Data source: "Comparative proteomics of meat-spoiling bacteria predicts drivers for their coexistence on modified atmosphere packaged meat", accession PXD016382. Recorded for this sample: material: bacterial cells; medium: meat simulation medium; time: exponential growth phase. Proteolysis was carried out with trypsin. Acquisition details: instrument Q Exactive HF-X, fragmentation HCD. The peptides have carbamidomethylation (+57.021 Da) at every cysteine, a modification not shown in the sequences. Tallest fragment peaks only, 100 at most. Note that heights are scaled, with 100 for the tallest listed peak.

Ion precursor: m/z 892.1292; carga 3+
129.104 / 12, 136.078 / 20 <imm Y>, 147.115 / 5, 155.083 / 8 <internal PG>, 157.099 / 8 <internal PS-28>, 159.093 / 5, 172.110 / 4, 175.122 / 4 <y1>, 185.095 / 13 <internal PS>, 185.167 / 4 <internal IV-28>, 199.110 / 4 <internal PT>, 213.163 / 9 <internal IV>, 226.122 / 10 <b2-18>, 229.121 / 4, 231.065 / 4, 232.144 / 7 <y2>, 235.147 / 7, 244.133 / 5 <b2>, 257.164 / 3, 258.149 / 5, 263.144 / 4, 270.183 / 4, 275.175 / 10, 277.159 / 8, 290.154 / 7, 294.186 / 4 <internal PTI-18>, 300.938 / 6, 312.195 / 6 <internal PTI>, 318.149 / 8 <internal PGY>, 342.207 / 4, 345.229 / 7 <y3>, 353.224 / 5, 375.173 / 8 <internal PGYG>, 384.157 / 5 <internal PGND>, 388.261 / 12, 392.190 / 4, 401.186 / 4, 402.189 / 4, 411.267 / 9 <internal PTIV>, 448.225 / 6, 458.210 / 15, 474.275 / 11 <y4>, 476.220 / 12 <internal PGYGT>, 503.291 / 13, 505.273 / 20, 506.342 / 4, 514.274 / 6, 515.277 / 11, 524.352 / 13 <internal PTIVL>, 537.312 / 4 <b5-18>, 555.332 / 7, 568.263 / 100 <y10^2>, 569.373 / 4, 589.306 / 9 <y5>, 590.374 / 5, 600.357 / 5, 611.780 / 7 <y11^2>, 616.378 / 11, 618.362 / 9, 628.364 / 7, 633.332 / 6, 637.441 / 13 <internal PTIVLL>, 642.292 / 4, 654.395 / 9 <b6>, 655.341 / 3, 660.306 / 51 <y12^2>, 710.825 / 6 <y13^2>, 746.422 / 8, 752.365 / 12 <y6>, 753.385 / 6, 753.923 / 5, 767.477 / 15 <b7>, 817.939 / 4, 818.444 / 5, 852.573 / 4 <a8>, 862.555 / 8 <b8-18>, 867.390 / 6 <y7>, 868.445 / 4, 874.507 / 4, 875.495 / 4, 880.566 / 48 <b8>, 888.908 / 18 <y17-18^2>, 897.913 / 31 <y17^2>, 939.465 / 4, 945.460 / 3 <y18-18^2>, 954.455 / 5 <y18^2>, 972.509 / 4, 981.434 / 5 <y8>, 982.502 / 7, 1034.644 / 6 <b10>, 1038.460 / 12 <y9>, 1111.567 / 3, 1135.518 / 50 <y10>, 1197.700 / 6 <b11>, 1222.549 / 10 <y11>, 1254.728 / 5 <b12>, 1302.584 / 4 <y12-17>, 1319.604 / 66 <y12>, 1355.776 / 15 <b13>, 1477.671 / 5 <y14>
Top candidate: DKPTIVLLPGYGTPSPGNDYDELGR
Conf.: 99%
Other contenders: -
Theoretical neutral mass: 2673.3286 Da; Error: +13.9 ppm; Share of listed intensity explained: 69%; Cleavages seen: 19 of 24; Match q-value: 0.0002; Measured neutral mass: 2673.366 Da; Stretches of unproven order: D1-K2, P3-V6, P9-G10